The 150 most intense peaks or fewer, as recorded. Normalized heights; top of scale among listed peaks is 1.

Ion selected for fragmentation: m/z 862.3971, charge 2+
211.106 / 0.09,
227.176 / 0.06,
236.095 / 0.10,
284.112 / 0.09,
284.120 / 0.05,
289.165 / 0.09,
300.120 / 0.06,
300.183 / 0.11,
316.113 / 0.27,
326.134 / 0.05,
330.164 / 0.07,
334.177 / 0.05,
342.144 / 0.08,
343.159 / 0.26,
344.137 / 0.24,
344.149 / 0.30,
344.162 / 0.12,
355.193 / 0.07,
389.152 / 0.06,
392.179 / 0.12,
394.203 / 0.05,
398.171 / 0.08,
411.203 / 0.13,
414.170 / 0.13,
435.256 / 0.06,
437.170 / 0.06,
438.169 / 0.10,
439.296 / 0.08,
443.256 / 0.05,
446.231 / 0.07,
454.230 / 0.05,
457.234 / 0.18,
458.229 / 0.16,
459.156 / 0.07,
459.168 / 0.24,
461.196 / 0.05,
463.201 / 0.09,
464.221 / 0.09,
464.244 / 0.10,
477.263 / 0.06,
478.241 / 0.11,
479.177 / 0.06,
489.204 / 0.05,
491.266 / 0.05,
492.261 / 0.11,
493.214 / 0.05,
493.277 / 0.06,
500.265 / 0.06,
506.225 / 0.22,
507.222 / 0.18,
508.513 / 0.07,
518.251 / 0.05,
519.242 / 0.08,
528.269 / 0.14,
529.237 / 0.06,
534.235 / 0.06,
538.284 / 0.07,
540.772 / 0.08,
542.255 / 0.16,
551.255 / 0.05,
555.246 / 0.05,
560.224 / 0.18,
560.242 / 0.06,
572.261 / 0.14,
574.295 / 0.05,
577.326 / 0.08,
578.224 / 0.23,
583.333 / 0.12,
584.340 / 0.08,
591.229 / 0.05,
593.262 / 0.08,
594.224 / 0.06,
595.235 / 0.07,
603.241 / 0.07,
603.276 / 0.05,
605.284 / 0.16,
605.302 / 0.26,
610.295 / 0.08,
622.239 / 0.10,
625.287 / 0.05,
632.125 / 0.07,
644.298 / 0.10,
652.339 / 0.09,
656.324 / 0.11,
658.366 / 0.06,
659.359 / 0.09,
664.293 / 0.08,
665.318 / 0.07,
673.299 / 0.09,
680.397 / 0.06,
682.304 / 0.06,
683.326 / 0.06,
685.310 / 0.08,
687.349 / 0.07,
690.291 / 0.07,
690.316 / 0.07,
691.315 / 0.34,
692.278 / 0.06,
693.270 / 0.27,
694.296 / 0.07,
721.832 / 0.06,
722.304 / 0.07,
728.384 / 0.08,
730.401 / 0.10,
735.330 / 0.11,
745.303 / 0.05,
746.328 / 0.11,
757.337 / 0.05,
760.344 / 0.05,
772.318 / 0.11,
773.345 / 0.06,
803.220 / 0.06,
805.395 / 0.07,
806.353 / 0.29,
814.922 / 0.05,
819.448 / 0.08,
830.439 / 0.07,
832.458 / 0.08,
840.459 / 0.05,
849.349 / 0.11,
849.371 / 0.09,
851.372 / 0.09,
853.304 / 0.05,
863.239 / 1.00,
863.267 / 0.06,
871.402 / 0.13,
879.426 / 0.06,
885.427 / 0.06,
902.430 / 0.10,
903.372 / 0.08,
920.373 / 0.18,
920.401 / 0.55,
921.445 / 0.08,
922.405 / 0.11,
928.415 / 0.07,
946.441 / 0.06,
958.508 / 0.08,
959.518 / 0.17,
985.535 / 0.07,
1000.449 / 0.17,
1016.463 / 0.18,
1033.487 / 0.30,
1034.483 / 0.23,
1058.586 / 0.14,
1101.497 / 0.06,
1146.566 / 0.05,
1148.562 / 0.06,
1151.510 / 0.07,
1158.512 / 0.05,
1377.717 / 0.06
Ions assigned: 463.201 (y4), 578.224 (y5 +D), 691.315 (y6 +I), 343.159 (b3 +NID), 506.225 (b4 +Y), 605.284 (b5 +V), 849.371 (b7 +ED), 920.401 (b8 +A), 1033.487 (b9 +L), 1146.566 (b10 +I), 330.164 (y3-H2O), 560.224 (y5-H2O), 673.299 (y6-H2O), 1101.497 (y10-H2O), 211.106 (b2-NH3), 326.134 (b3-NH3), 489.204 (b4-NH3), 903.372 (b8-NH3), 1016.463 (b9-NH3), 316.113 (int. EDA), 344.149 (int. VED), 392.179 (int. IDY), 344.162 (b3 isotope), 1034.483 (b9 isotope)
Best hit: NIDYVEDALIDDIDT
How sure: 99%
Monoisotopic mass: 1722.7836 Da
Error: -2.3 ppm
Cleavages seen: 8 of 14
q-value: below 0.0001
Neutral mass: 1722.780 Da

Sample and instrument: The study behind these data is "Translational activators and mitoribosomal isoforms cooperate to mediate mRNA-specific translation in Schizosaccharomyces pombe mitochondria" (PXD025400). Species of origin: Schizosaccharomyces pombe 927. Anti-cMyc immunoprecipitation from mitochondria (Mg2+), short SDS-PAGE migration, Coomassie staining, in-gel trypsin digestion; nanoElute C18 Aurora column 100 min gradient, timsTOF Pro PASEF DDA, m/z 100-1700. Protease: trypsin. Measured on timsTOF Pro.